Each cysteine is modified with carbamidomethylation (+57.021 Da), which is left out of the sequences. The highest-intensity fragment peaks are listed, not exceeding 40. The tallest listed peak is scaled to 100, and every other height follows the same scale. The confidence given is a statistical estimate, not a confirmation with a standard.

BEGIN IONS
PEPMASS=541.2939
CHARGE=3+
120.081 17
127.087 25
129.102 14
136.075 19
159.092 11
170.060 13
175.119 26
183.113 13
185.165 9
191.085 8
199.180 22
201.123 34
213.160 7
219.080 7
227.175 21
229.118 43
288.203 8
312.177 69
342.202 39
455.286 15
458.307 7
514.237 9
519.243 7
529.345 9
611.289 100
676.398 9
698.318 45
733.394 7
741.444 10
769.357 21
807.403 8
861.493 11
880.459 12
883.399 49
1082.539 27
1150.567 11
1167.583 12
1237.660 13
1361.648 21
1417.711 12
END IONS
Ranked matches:
#1 IDIILK(+43.01)NASPSDHR (prob. 0.90)
Modified residues: carbamylation on K6
Calculated mass: 1620.8584 Da
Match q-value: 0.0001
Source protein: Valine--tRNA ligase (valS, Q9HXH0)
Organism: Pseudomonas aeruginosa
Neutral mass: 1620.860 Da
Matched peaks:
175.119,y1+
312.177,y2+
514.237,y4+
611.289,y5+
698.318,y6+
769.357,y7+
883.399,y8+
1167.583,y10+
229.118,b2+
342.202,b3+
455.286,b4+
519.243,y9-NH3++
1150.567,y10-NH3+
201.123,a2+
199.180,int II-CO
227.175,int II

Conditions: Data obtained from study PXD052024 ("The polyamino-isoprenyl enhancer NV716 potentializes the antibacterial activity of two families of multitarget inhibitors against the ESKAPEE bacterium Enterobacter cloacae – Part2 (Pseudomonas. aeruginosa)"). The origin of the sample is Pseudomonas aeruginosa BWHPSA046. The sample: strain: PAO1; material: total cell lysate; extract: streptavidin enrichment of desthiobiotin-clicked proteins. The proteins underwent trypsin digestion. The experiment used Q Exactive Plus as its mass spectrometer. Where isotope peaks gave a fragment's charge, it was converted to its singly charged m/z.